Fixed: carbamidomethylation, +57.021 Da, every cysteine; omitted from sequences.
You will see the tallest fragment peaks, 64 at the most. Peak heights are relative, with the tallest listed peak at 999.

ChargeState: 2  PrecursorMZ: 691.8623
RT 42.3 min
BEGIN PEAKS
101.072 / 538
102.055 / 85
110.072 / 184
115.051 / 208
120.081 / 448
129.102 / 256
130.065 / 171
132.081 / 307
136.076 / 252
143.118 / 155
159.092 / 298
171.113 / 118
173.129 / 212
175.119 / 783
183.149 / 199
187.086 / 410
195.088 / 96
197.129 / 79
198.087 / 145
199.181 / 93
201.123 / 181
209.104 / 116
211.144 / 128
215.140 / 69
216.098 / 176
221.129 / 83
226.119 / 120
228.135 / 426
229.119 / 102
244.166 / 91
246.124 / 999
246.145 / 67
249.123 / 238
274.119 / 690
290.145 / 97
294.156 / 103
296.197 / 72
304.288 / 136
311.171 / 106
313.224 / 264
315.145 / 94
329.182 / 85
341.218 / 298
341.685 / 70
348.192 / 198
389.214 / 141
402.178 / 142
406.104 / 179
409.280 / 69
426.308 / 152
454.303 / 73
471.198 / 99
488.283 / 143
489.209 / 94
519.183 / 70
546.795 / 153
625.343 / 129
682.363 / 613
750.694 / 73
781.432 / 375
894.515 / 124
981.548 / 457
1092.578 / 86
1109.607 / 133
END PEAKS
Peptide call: SWQSLVGHVVDR, 99%
Elemental formula: C61H95N19O18
Calculated monoisotopic mass: 1381.7102 Da
Cleavages seen: 10 of 11
Residues the ladder does not order: S1-W2
Ion assignments:
ion	m/z
y1	175.119
y2	290.145
y3	389.214
y4	488.283
y5	625.343
y6	682.363
y6++	341.685
y7	781.432
y8	894.515
y9	981.548
y10	1109.607
b2	274.119
b3	402.178
b4	489.209
y10-NH3	1092.578
y10-NH3++	546.795
b4-H2O	471.198
a2	246.124
SL-CO internal	173.129
GH internal	195.088
QS-H2O internal	198.087
SL internal	201.123
QS internal	216.098
VGH internal	294.156
QSL-H2O internal	311.171
WQ internal	315.145
QSL internal	329.182
imm. Q	101.072
imm. H	110.072
imm. W	159.092

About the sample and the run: The sample was sourced from Macrostomum lignano. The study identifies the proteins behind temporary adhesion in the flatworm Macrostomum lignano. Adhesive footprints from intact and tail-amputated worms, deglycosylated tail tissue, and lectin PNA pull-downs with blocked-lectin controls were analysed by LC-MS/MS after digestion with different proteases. The sample: strain: DV1. Digestion: trypsin. Tandem mass spectra were obtained on Q Exactive by means of HCD fragmentation.